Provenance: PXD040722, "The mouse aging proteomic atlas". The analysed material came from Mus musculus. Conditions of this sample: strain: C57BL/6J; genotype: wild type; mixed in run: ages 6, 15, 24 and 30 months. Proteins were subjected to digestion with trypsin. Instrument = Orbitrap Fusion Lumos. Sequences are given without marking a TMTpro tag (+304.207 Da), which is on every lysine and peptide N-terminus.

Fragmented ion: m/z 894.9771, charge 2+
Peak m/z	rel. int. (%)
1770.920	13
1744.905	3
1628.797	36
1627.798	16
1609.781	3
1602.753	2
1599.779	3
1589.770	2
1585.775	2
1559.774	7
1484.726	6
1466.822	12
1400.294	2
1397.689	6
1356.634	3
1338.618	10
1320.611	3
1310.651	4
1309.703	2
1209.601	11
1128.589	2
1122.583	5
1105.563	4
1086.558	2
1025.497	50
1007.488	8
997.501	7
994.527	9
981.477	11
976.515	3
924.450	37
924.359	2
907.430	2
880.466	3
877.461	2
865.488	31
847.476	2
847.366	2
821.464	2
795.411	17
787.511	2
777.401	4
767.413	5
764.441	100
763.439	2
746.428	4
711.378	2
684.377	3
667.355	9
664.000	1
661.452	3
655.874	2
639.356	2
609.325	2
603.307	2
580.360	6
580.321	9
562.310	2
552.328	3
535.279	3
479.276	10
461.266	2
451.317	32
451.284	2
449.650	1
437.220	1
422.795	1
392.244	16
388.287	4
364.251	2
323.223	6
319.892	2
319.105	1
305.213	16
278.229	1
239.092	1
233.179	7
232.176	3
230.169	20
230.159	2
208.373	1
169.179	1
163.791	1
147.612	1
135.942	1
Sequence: SSTSQETPSEK [99%]
PTMs: only the fixed ones; Theoretical neutral mass: 1787.9398 Da; Error: -0.1 ppm; Organism: Mus musculus; Neutral mass: 1787.940 Da; Termini: one end was not made by the enzyme; Order taken from the database: P8-S9
Fragment annotation:
- tag ion, 305.213
- a1, 364.251
- b1, 392.244
- a2, 451.284
- y1, 451.317
- b2-H2O, 461.266
- b2, 479.276
- a3, 552.328
- b3-H2O, 562.310
- b3, 580.321
- y2, 580.360
- a4, 639.356
- b4, 667.355
- y4-H2O, 746.428
- y4, 764.441
- a5, 767.413
- b5-H2O, 777.401
- b5, 795.411
- y5-H2O, 847.476
- y5, 865.488
- b6-NH3, 907.430
- b6, 924.450
- y6-H2O, 976.515
- y6, 994.527
- a7, 997.501
- b7-H2O, 1007.488
- b7, 1025.497
- y7-NH3, 1105.563
- y7, 1122.583
- b9, 1209.601
- y9, 1310.651
- b10-H2O, 1320.611
- b10, 1338.618
- y10, 1397.689